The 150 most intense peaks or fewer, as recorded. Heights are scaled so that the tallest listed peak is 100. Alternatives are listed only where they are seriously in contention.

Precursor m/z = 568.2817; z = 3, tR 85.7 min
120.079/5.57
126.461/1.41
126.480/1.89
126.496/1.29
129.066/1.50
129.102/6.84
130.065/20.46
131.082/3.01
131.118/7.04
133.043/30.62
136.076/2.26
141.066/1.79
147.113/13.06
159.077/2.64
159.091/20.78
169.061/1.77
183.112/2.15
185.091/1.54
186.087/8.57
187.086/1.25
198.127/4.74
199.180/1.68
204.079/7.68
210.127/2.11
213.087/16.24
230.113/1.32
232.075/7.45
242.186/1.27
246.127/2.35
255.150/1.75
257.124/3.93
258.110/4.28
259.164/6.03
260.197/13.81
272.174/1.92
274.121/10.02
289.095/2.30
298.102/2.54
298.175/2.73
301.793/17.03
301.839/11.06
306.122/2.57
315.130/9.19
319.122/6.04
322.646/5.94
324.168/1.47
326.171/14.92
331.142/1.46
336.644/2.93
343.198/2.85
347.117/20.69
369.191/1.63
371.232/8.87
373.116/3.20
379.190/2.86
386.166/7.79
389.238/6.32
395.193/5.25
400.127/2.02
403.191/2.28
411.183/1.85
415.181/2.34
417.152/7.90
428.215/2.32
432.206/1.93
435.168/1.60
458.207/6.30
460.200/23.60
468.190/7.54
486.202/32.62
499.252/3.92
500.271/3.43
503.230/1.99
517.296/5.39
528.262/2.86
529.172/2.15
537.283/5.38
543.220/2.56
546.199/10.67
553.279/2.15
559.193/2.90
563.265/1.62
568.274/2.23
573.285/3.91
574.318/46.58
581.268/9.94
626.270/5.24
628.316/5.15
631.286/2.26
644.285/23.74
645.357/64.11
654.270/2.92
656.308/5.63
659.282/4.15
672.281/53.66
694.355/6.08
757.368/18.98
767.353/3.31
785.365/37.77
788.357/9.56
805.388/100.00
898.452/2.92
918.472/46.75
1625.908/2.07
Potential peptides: {"PDIC(+57.02)WLLC(+57.02)AGQELK": 0.99}
PTMs: carbamidomethylation on C4 and carbamidomethylation on C8 | Monoisotopic mass: 1701.8218 Da | Matched intensity: 77% | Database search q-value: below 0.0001 | Neutral mass: 1701.823 Da
Fragment annotation:
int AG 129.066
y1-H2O 129.102
immonium C(cam) 133.043
y1 147.113
immonium W 159.091
a2 185.091
int GQ 186.087
int C(+57.02)A-CO 204.079
b2 213.087
int QE-CO 230.113
int C(+57.02)A 232.075
y2-H2O 242.186
int IC(+57.02)-CO 246.127
int AGQ 257.124
int QE 258.110
y2 260.197
int IC(+57.02) 274.121
int C(+57.02)AG 289.095
a3 298.175
int GQE 315.130
int C(+57.02)W-CO 319.122
b3 326.171
int C(+57.02)W 347.117
y3-H2O 371.232
int AGQE 386.166
y3 389.238
int C(+57.02)AGQ 417.152
int GQEL 428.215
a4 458.207
int IC(+57.02)W 460.200
b4-H2O 468.190
b4 486.202
y4-NH3 500.271
y4 517.296
int IC(+57.02)WL 573.285
y5 574.318
a5 644.285
y6 645.357
b5-H2O 654.270
b5 672.281
a6 757.368
b6-H2O 767.353
b6 785.365
y7-NH3 788.357
y7 805.388
b7 898.452
y8 918.472

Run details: The sample comes from Sordaria macrospora. Recorded for this sample: strain: R19027 (wild type); genotype: wild type; genome: PRJNA391581; material: mycelium; time: 7 days; medium: BMM liquid medium; method: trypsin digestion, pH 8. The peptides result from digestion with trypsin.